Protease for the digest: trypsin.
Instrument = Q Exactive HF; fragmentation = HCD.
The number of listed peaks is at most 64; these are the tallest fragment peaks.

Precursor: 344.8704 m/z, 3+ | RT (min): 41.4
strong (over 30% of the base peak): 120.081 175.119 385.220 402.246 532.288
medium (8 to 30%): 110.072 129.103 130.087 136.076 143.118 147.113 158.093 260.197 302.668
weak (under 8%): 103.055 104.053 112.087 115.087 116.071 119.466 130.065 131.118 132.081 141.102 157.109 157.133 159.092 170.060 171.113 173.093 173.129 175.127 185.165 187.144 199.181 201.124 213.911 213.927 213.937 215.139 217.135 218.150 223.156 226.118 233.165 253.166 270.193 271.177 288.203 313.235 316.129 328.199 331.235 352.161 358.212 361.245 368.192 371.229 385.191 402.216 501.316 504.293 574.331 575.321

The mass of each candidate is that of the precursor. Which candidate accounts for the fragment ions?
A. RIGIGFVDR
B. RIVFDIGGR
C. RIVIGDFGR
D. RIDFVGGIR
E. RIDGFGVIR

Choice D (RIDFVGGIR). Matched b and y ions: 2 for A, 3 for B, 2 for C, 7 for D and 4 for E.

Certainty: confident, 98%
What each peak is:
  112.087 imm. R-NH3
  120.081 imm. F
  143.118 int(GI-CO)
  157.109 y1-H2O
  158.093 y1-NH3
  171.113 int(GI)
  175.119 y1
  253.166 b2-NH3
  270.193 b2
  271.177 y2-NH3
  288.203 y2
  328.199 y3-NH3
  368.192 b3-NH3
  385.220 b3
  402.246 y4
  501.316 y5
  504.293 a4
  532.288 b4